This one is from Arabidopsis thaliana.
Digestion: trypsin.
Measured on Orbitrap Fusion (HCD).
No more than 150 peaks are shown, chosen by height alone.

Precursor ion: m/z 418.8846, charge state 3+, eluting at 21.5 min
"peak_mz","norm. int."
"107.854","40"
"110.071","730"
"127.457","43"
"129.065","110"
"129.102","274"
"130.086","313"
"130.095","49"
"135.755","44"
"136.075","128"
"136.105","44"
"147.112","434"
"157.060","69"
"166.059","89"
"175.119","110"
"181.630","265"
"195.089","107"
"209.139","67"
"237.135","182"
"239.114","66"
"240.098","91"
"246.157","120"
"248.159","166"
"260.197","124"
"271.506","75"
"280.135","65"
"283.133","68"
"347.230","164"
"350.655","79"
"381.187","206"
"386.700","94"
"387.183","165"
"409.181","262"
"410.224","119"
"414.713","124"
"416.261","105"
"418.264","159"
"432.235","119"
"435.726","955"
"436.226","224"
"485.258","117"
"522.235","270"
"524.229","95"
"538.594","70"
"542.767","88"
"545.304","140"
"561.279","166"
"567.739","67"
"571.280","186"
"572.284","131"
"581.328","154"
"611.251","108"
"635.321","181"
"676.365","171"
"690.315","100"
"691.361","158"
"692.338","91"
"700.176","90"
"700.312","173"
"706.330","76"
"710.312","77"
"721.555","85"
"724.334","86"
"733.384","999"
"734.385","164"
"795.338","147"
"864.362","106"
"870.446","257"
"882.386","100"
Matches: {"IGDVHGGSANSLK": "99%"}
PTMs: none | Chemical formula: C52H87N17O19 | Monoisotopic mass: 1253.6364 Da | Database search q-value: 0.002 | Stretches of unproven order: G7-N10
Identified fragments: y1 +K 147.112, y2 +L 260.197, y3 +S 347.230, y7 676.365, y8 +G 733.384, y9 +H 870.446, y9^2 435.726, y10^2 +V 485.258, y11^2 +D 542.767, y12^2 +G 571.280, y1-H2O 129.102, y1-NH3 130.086, b6-H2O 561.279, int HG 195.089, int VH-CO 209.139, int VH 237.135, int GDVH 409.181, imm H 110.071, y9^2+i 436.226, y8+i 734.385